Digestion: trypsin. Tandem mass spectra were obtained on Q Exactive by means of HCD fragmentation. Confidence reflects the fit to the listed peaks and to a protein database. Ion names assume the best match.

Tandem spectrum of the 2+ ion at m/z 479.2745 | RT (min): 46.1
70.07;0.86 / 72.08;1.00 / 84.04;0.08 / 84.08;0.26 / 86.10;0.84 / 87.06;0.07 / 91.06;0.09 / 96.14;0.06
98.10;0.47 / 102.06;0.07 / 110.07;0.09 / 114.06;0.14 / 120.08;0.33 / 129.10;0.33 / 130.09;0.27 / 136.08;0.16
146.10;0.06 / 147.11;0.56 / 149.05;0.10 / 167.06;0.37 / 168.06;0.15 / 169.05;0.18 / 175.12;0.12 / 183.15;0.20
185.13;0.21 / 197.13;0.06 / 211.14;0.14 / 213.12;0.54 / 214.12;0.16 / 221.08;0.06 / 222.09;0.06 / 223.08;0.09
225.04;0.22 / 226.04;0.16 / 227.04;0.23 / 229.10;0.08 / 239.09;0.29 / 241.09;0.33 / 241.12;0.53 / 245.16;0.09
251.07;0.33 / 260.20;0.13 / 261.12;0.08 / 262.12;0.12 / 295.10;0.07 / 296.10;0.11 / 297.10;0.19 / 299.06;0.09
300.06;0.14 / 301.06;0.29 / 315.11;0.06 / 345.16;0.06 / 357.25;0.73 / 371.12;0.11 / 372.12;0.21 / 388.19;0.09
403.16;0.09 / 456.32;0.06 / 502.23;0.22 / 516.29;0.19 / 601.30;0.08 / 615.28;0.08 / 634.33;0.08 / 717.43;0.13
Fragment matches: y1 +K 147.11 | y2 +L 260.20 | y3 +P 357.25 | y4 +V 456.32 | y6 +FN 717.43 | b2 +(+26.02)-VD 241.12 | b3 +F 388.19 | b4 +N 502.23 | b5 +V 601.30 | y1-H2O 129.10 | y1-NH3 130.09 | a1 98.10 | a2 213.12 | PL-CO internal 183.15 | VP internal 197.13 | PL internal 211.14 | NV internal 214.12 | FN internal 262.12 | Imm-P 70.07 | Imm-V 72.08 | Imm-K-NH3 84.08 | Imm-L/I 86.10 | Imm-N 87.06 | Imm-F 120.08
Match: (+26.02)-VDFNVPLK [0.90]
PTMs: an acetaldehyde adduct on the N-terminus
Theoretical neutral mass: 956.5331 Da
Observed mass: 956.534 Da